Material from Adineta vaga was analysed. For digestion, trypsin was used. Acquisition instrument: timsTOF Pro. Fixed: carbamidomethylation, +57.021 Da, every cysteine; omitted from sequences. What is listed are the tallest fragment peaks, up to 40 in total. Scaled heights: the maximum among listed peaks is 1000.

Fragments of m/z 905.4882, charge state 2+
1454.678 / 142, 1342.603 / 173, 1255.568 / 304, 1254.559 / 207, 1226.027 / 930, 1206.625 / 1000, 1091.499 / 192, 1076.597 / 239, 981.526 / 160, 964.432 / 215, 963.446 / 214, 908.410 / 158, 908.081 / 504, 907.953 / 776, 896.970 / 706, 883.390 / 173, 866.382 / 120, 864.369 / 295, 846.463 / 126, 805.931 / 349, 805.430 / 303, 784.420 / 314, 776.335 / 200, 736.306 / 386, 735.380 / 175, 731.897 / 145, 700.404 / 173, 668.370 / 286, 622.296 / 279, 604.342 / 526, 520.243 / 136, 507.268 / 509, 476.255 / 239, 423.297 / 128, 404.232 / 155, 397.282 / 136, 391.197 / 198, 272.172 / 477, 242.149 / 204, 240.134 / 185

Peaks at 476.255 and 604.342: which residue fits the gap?
Delta = 128.087; match: lysine (K) (residue mass 128.095).

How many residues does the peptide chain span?
It contains 15 residues.

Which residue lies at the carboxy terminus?
That is arginine (R).

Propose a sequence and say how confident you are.
TVFQKPQFVIDGFQR
Assignment confidence: very high
Also possible: -

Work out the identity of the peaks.
* 404.23 = int FQK
* 476.26 = b4
* 507.27 = y4
* 604.34 = b5
* 622.30 = y5
* 731.90 = y12^2
* 735.38 = y6
* 805.43 = y13^2
* 805.93 = y13^2 13C
* 846.46 = y14-NH3^2
* 896.97 = p-NH3^2
* 981.53 = y8
* 1206.63 = y10

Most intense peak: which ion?
The signal at m/z 1206.625 corresponds to y10, namely the last 10 residues (PQFVIDGFQR), charge 1+.

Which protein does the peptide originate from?
Calpain catalytic domain-containing protein (XAT740_LOCUS662, A0A813PMS9, Adineta ricciae), residues 54 to 68 (other genes whose proteins hold it: 2).

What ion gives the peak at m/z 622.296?
The peak at m/z 622.296 comes from y5, that is, the last 5 residues (DGFQR), charge 1+.

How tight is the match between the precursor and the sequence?
The calculated m/z is 905.4860, so the error is +2.5 ppm.